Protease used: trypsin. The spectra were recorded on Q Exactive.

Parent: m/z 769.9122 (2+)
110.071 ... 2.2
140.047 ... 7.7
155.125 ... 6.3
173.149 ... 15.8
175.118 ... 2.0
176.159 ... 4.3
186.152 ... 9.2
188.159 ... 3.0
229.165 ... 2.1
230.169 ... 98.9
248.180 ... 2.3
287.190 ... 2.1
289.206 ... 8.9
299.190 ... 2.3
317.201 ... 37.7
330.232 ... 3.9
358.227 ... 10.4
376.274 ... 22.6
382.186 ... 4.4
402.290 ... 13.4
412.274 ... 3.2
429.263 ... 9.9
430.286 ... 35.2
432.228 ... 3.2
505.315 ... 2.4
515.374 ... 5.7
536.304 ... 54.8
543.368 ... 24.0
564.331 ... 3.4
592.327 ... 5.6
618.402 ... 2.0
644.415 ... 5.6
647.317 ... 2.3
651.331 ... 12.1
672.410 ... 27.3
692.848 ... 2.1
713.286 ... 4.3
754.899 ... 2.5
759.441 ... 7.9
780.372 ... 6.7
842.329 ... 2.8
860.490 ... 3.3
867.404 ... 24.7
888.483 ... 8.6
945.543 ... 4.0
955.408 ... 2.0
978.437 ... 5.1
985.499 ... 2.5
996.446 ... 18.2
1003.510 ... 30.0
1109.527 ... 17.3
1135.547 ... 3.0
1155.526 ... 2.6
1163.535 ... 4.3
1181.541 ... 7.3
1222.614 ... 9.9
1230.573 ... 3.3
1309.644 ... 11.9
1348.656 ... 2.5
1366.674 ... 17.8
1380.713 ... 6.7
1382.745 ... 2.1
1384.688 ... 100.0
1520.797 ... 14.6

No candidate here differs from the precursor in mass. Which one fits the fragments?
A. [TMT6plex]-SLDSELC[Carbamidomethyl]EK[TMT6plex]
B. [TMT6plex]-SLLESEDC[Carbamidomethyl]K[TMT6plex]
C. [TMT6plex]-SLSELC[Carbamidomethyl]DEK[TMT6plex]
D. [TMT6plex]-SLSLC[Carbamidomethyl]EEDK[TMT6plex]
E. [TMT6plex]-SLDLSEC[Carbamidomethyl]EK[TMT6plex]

Option: B; peptide: [TMT6plex]-SLLESEDC[Carbamidomethyl]K[TMT6plex]. Matches (b and y ions) = 7 for A, 16 for B, 9 for C, 6 for D and 7 for E.

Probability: 0.99
Interpreted peaks: 230.17 -> cleaved tag, 289.21 -> a1, 317.20 -> b1, 376.27 -> y1, 402.29 -> a2, 412.27 -> b2-18, 430.29 -> b2, 515.37 -> a3, 536.30 -> y2, 543.37 -> b3, 644.42 -> a4, 651.33 -> y3, 672.41 -> b4, 759.44 -> b5, 780.37 -> y4, 860.49 -> a6, 867.40 -> y5, 888.48 -> b6, 978.44 -> y6-18, 985.50 -> b7-18, 996.45 -> y6, 1003.51 -> b7, 1109.53 -> y7, 1135.55 -> a8, 1163.54 -> b8, 1222.61 -> y8